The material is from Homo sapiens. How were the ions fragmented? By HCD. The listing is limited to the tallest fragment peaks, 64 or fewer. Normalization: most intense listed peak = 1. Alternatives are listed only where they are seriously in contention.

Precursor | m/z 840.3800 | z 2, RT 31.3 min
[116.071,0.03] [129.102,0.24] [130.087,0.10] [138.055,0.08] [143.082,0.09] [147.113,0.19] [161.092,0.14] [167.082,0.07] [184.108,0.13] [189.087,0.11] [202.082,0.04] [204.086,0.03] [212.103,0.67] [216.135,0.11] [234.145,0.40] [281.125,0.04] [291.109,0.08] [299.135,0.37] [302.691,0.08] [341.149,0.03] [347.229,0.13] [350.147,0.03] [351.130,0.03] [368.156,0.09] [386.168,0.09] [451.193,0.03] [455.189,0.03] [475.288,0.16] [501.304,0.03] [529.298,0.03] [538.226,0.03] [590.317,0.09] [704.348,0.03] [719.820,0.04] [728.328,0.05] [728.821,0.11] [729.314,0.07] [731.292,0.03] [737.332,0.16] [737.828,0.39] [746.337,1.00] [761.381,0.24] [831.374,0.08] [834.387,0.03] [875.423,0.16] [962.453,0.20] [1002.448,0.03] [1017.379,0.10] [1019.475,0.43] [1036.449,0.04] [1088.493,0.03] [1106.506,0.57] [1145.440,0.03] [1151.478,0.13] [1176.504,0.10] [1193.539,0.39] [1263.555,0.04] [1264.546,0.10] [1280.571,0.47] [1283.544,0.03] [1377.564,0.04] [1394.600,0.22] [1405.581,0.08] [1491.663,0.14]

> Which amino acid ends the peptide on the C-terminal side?
It is lysine (K).

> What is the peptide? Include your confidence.
STPNSSSGSNGNDQLSK
Posterior probability: 0.99

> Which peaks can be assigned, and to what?
129.102 -> y1-H2O, 130.087 -> y1-NH3, 147.113 -> y1, 161.092 -> a2, 184.108 -> internal PN-CO, 189.087 -> b2, 202.082 -> internal NS, 212.103 -> internal PN, 216.135 -> y2-H2O, 234.145 -> y2, 281.125 -> internal PNS-H2O, 299.135 -> internal PNS, 347.229 -> y3, 386.168 -> internal PNSS, 475.288 -> y4, 590.317 -> y5, 737.332 -> y15-H2O 2+, 737.828 -> y15-NH3 2+, 746.337 -> y15 2+, 761.381 -> y7, 831.374 -> precursor-H2O 2+, 875.423 -> y8, 962.453 -> y9, 1002.448 -> y10-NH3, 1019.475 -> y10, 1088.493 -> y11-H2O, 1106.506 -> y11, 1176.504 -> y12-NH3, 1193.539 -> y12, 1263.555 -> y13-NH3, 1280.571 -> y13, 1491.663 -> y15

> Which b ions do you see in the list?
b2.

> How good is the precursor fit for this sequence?
Referenced to the computed m/z of 840.3770, the error is +3.6 ppm.

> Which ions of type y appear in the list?
y1, y2, y3, y4, y5, y7, y8, y9, y10, y11, y12, y13 and y15.